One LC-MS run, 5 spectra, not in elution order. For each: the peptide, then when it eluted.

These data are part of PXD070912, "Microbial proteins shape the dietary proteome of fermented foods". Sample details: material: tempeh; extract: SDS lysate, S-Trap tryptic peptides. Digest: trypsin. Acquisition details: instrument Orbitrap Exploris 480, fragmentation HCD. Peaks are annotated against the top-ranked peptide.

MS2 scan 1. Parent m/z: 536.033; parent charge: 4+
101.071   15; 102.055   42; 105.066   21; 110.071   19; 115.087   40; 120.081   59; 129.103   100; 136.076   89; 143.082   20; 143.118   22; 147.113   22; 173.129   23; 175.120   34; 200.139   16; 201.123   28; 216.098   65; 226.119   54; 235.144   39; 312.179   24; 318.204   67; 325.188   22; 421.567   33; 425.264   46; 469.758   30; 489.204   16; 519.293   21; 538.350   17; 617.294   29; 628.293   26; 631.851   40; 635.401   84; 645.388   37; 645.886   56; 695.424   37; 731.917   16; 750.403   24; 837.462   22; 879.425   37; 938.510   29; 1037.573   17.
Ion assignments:
175.120 → y1
312.179 → y2
425.264 → y3
538.350 → y4
635.401 → y5
318.204 → y5 2+
837.462 → y7
938.510 → y8
469.758 → y8 2+
1037.573 → y9
519.293 → y9 2+
631.851 → y11 2+
421.567 → y11 3+
879.425 → b7
235.144 → a2
173.129 → internal VT-CO
201.123 → internal VT
226.119 → internal PQ
325.188 → internal PQV
489.204 → internal PDFE
628.293 → internal PQVTSD
101.071 → imm(Q)
102.055 → imm(E)
110.071 → imm(H)
120.081 → imm(F)
136.076 → imm(Y)
Best hit: YVKPDFEPQVTSDPLLHR, 99%
tR = 66.1 min

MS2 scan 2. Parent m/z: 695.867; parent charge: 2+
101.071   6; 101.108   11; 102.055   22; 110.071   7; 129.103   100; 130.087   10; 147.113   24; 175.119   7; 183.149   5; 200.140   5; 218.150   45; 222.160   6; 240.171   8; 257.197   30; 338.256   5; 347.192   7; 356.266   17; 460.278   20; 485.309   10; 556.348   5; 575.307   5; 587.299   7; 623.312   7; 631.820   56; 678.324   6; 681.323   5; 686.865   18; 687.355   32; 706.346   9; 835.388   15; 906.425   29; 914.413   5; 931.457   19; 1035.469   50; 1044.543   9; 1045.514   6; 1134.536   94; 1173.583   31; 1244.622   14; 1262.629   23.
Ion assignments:
147.113 → y1
218.150 → y2
347.192 → y3
460.278 → y4
575.307 → y5
706.346 → y6
835.388 → y7
906.425 → y8
1035.469 → y9
1134.536 → y10
1262.629 → y11
631.820 → y11 2+
257.197 → b2
356.266 → b3
485.309 → b4
556.348 → b5
931.457 → b8
1044.543 → b9
1173.583 → b10
587.299 → b10 2+
1244.622 → b11
129.103 → y1-H2O
130.087 → y1-NH3
200.140 → y2-H2O
623.312 → y11-NH3 2+
240.171 → b2-NH3
338.256 → b3-H2O
101.108 → a1
686.865 → precursor-H2O 2+
687.355 → precursor-NH3 2+
102.055 → imm(E)
Best hit: KKVEAEMDLEAK, 99%
tR = 38.1 min

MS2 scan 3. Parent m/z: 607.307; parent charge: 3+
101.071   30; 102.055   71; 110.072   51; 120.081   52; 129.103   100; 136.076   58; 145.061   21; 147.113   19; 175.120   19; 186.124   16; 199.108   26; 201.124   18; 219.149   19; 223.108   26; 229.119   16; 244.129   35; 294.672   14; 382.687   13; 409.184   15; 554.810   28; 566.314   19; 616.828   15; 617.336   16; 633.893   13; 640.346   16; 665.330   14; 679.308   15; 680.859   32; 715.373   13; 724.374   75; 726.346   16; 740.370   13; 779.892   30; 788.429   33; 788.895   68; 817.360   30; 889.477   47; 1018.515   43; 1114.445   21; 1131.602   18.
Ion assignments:
147.113 → y1
788.429 → y8
889.477 → y9
1018.515 → y10
1131.602 → y11
616.828 → y12 2+
680.859 → y14 2+
724.374 → y15 2+
788.895 → y16 2+
145.061 → b2
244.129 → b3
129.103 → y1-H2O
715.373 → y15-H2O 2+
779.892 → y16-H2O 2+
102.055 → imm(E)
Best hit: SGVESGATLETGGDKLGNK, 99%
tR = 44.0 min

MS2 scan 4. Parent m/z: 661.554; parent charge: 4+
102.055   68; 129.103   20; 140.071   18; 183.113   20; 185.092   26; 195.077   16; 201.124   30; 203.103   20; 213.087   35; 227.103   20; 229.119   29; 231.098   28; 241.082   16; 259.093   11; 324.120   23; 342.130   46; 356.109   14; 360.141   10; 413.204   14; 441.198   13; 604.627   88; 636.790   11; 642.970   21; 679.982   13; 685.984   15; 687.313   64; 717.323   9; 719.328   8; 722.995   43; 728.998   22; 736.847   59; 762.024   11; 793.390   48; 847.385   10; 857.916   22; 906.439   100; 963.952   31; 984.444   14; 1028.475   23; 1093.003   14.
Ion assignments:
719.328 → y5
847.385 → y6
984.444 → y7
636.790 → y9 2+
687.313 → y10 2+
736.847 → y11 2+
793.390 → y12 2+
857.916 → y13 2+
906.439 → y14 2+
604.627 → y14 3+
963.952 → y15 2+
642.970 → y15 3+
1028.475 → y16 2+
685.984 → y16 3+
1093.003 → y17 2+
728.998 → y17 3+
762.024 → y18 3+
231.098 → b2
360.141 → b3
213.087 → b2-H2O
342.130 → b3-H2O
441.198 → b4-H2O
102.055 → a1
203.103 → a2
183.113 → internal VT-H2O
201.124 → internal VT
227.103 → internal PE
229.119 → internal EV
241.082 → internal EE-H2O
259.093 → internal EE
Best hit: ETEVEEDPELVTC(+57.02)KHQC(+57.02)QQQR, 99%
tR = 41.7 min

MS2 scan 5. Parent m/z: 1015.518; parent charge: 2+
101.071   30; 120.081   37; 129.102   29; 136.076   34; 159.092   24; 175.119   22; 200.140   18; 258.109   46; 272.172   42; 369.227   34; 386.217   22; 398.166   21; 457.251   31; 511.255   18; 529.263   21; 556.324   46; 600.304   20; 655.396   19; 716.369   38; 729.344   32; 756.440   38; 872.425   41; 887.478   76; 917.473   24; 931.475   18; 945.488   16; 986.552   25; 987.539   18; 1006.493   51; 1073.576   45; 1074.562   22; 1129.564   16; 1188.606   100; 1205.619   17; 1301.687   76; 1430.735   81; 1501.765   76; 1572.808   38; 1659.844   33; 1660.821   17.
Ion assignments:
175.119 → y1
272.172 → y2
386.217 → y3
457.251 → y4
556.324 → y5
655.396 → y6
756.440 → y7
887.478 → y8
986.552 → y9
1073.576 → y10
1188.606 → y11
1301.687 → y12
1430.735 → y13
1501.765 → y14
1572.808 → y15
1659.844 → y16
258.109 → b3
529.263 → b6
600.304 → b7
729.344 → b8
511.255 → b6-H2O
101.071 → a2
Best hit: AGELSAAELDSVMTVVANPR, 99%
tR = 99.1 min